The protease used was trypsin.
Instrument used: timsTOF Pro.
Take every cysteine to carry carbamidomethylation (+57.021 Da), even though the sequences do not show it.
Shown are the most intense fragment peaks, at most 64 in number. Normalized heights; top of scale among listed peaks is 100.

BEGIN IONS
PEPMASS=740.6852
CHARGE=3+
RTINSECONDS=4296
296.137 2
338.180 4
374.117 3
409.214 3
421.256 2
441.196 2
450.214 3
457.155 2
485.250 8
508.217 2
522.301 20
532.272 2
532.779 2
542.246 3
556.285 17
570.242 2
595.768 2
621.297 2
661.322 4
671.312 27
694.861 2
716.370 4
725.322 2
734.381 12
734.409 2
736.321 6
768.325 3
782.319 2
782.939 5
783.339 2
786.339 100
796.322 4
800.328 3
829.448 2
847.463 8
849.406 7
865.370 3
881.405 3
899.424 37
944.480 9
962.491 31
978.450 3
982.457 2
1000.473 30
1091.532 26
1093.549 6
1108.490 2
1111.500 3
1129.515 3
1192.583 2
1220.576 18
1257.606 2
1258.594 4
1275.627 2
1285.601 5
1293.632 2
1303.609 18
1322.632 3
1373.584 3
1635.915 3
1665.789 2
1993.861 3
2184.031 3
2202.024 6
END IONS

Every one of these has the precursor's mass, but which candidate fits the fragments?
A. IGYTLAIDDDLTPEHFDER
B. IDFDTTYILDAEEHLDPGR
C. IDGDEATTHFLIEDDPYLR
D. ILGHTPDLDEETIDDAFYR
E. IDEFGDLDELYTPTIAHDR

The answer is D. Match counts for b and y ions: 4 for A, 0 for B, 0 for C, 19 for D and 0 for E.

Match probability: 99%
Annotated peaks: 338.180 (y2), 485.250 (y3), 556.285 (y4), 671.312 (y5), 786.339 (y6), 899.424 (y7), 450.214 (y7^2), 1000.473 (y8), 1129.515 (y9), 1373.584 (y11), 1993.861 (y17), 421.256 (b4), 522.301 (b5), 734.381 (b7), 847.463 (b8), 962.491 (b9), 1091.532 (b10), 1220.576 (b11), 661.322 (b12^2), 768.325 (y6-H2O), 881.405 (y7-H2O), 982.457 (y8-H2O), 1111.500 (y9-H2O), 716.370 (b7-H2O), 829.448 (b8-H2O), 944.480 (b9-H2O), 1303.609 (b12-H2O), 1192.583 (a11), 296.137 (int. GHT), 374.117 (int. DEE), 441.196 (int. PDLD), 570.242 (int. PDLDE)